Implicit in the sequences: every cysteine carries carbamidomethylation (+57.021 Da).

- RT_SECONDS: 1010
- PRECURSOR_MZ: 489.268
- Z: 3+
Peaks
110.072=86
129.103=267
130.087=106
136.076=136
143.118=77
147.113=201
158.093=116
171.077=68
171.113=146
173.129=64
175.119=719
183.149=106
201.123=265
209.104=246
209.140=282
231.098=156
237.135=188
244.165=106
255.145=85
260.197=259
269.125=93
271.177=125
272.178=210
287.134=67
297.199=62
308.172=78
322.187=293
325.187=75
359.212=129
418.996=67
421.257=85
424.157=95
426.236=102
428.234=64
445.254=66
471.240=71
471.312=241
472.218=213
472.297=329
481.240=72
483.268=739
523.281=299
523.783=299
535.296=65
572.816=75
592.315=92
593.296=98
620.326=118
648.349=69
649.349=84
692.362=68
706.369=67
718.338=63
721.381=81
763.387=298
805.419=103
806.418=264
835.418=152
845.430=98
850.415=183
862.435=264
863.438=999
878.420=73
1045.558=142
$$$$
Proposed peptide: IAHVPLNTHPNPR
Conf.: 0.90
Specificity: one end was not made by the enzyme
Fragment assignments: y(4) (483.268), y(1) (175.119), y(9)²⁺+i (523.783), y(9)²⁺ (523.281), b(3) (322.187), y(7) (835.418), y(9) (1045.558), y(5) (620.326), y(1)-NH3 (158.093), PLNT internal (426.236), imm. H (110.072), b(4) (421.257), y(2)-NH3 (255.145), y(6) (721.381), AHV internal (308.172), y(10)²⁺ (572.816), PLN internal (325.187)

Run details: Organism: Moorella thermoacetica ATCC 39073. Conditions of this sample: strain: ATCC 39073. Enzymatic digestion was performed using trypsin. Mass spectrometer Orbitrap Fusion Lumos, fragmentation HCD.